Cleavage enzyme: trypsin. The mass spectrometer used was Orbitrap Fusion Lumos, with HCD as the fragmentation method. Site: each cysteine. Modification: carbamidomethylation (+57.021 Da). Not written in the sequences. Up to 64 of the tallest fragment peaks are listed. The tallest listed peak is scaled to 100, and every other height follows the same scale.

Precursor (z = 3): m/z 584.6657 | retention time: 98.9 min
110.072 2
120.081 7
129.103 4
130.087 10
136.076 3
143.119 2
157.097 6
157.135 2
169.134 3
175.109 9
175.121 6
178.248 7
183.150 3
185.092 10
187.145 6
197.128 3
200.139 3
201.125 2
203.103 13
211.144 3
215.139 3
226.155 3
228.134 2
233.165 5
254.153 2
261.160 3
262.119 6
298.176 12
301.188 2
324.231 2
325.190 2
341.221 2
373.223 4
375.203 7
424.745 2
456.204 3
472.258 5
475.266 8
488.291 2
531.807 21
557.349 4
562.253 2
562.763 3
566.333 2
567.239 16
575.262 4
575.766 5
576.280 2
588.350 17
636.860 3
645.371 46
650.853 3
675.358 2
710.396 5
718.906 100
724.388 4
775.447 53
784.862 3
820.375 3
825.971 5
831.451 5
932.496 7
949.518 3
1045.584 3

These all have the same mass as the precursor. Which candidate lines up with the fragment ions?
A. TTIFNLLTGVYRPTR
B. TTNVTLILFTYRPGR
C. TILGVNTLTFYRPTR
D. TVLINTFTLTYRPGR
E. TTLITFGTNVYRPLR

Candidate A: TTIFNLLTGVYRPTR. Matched b and y ions per candidate: 12 for A, 5 for B, 4 for C, 4 for D and 5 for E.

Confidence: 0.99
Annotation:
m/z 120.08: Imm-F
m/z 129.10: int. GV-CO
m/z 136.08: Imm-Y
m/z 157.10: int. GV
m/z 175.11: a2
m/z 175.12: y1
m/z 185.09: b2-H2O
m/z 187.15: int. TI-CO
m/z 197.13: int. TI-H2O
m/z 200.14: int. NL-CO
m/z 203.10: b2
m/z 215.14: int. TI
m/z 228.13: int. NL
m/z 233.17: int. IF-CO
m/z 261.16: int. IF
m/z 262.12: int. FN
m/z 298.18: b3-H2O
m/z 341.22: int. NLL
m/z 373.22: y3
m/z 375.20: int. IFN
m/z 424.75: y7 2+
m/z 475.27: y8 2+
m/z 488.29: int. IFNL
m/z 531.81: y9 2+
m/z 588.35: y10 2+
m/z 636.86: y11-NH3 2+
m/z 645.37: y11 2+
m/z 675.36: y5-NH3
m/z 710.40: y12-NH3 2+
m/z 718.91: y12 2+
m/z 775.45: y13 2+
m/z 825.97: y14 2+
m/z 831.45: y7-NH3
m/z 932.50: y8-NH3
m/z 949.52: y8
m/z 1045.58: y9-NH3